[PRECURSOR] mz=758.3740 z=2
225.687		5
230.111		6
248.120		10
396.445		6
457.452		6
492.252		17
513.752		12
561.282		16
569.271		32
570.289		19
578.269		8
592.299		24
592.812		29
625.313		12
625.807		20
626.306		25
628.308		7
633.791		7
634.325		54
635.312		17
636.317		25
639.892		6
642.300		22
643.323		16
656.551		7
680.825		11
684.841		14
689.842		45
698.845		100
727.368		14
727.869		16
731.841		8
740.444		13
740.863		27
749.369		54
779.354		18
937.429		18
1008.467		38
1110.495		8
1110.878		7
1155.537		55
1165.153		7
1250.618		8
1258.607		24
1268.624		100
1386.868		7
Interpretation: (+42.01)-SKPHSEAGTAFIQT
Assignment confidence: 0.99
Modified residues: acetylation on the N-terminus | Elemental formula: C66H102N18O23 | Share of listed intensity explained: 61% | Bond coverage: 8 of 13 | Order taken from the database: S1-K2, P3-H4, S5-A7, G8-T9
Labelled peaks:
m/z 230.111: y2-18
m/z 248.120: y2
m/z 492.252: b4
m/z 561.282: b5-18
m/z 569.271: b11-18^2
m/z 578.269: b11^2
m/z 625.807: b12-18^2
m/z 626.306: b12-17^2
m/z 684.841: y13-18^2
m/z 689.842: b13-18^2
m/z 698.845: b13^2
m/z 749.369: precursor-18^2
m/z 779.354: b7
m/z 937.429: b9
m/z 1008.467: b10
m/z 1155.537: b11
m/z 1250.618: b12-18
m/z 1258.607: y12
m/z 1268.624: b12

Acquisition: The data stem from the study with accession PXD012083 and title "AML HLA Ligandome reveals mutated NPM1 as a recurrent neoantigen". Source organism: Homo sapiens. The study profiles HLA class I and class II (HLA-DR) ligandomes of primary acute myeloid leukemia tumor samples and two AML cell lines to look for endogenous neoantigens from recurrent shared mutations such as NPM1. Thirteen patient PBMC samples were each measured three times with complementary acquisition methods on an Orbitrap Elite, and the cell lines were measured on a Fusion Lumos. The sample: material: peripheral blood mononuclear cells; clinical group: acute myeloid leukemia; extract: HLA-bound peptides (immunoprecipitation). Take into account that no protease digestion was applied to these peptides. Ions fragmented via CID.